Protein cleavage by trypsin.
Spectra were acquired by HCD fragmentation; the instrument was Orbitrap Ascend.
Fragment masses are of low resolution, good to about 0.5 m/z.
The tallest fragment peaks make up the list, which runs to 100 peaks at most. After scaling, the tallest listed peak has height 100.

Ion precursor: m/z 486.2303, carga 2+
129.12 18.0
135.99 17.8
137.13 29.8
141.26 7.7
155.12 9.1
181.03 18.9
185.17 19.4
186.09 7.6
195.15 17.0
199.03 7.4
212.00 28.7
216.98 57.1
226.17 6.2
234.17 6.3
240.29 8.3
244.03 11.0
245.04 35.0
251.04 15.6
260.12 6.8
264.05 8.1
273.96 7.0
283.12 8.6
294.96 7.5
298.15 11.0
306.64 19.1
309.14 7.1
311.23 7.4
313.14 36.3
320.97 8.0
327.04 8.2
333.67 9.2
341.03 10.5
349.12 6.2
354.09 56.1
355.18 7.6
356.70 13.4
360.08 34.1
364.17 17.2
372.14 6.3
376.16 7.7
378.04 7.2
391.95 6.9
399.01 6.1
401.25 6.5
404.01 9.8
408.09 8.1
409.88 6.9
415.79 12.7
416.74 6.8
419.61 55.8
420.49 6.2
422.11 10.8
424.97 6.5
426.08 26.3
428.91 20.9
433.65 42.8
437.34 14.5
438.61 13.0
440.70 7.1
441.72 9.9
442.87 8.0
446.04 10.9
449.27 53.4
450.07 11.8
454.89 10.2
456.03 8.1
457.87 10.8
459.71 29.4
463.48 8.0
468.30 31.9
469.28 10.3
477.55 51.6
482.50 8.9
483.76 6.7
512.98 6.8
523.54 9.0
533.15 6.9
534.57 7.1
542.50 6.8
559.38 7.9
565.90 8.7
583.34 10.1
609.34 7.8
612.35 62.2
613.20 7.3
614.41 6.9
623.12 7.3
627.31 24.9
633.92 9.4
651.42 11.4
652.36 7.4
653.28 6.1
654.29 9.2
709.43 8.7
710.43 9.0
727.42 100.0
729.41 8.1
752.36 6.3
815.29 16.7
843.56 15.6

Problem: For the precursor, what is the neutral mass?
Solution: 970.446 Da, the result of (m/z minus 1.00728) times 2.

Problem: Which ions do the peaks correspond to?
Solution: y1 (185.17); y2 (313.14); y3 (449.27); y4 (612.35); y4++ (306.64); y5 (727.42); y5++ (364.17); y6++ (428.91); b2 (245.04); b3 (360.08); a2 (216.98); p-H2O++ (477.55); imm(Y) (135.99); y4 isotope (613.20)

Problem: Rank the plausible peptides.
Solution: DEDYK(+8)QR(+10) (0.99)

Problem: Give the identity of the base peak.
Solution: Identity of m/z 727.42: y5 - the last 5 residues (DYKQR), charge 1+.

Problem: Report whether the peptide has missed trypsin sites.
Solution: None present.

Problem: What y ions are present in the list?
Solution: y1, y2, y3, y4, y5 and y6.

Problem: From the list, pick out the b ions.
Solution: b2 and b3.